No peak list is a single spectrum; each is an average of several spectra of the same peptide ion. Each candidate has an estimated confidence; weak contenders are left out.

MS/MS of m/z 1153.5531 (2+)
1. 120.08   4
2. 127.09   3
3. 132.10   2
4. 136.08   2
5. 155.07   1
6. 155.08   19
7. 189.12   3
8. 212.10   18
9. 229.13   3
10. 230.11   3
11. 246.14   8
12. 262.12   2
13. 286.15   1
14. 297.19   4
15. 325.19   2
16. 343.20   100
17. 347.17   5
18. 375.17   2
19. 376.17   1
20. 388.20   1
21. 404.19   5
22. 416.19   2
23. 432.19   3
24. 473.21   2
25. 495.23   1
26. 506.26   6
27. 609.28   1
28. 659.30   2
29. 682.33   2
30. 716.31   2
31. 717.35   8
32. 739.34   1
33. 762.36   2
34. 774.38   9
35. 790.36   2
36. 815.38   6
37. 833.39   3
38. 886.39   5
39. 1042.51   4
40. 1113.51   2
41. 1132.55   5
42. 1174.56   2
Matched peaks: 343.20 y4; 155.08 internal-GP; 212.10 internal-GGP; 774.38 y9; 717.35 y8; 246.14 y3; 506.26 y5; 815.38 b10-H2O; 1132.55 y13; 1042.51 b13-H2O; 120.08 F immonium; 127.09 internal-GP-CO; 833.39 b10; 189.12 y2; 262.12 b3; 716.31 b9-H2O; 375.17 internal-PGGY; 132.10 y1; 136.08 Y immonium; 416.19 internal-PGGFG; 659.30 b8-H2O; 325.19 y4-H2O; 1174.56 b15; 376.17 internal-PGGY 13C
Call: FGGFGGPGGVGGLGGPGGFGPGGYPGGI
Confidence in the match: fairly high
Modifications: none; Molecular formula: C107H148N28O30; Explained intensity: 82%; Bonds covered: 10 of 27; From protein: Keratin, type II cytoskeletal 2 epidermal (KRT2, P35908); Residues: 123-150; Species: Homo sapiens

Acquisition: Species of origin: Homo sapiens. MS/MS fragmentation: HCD.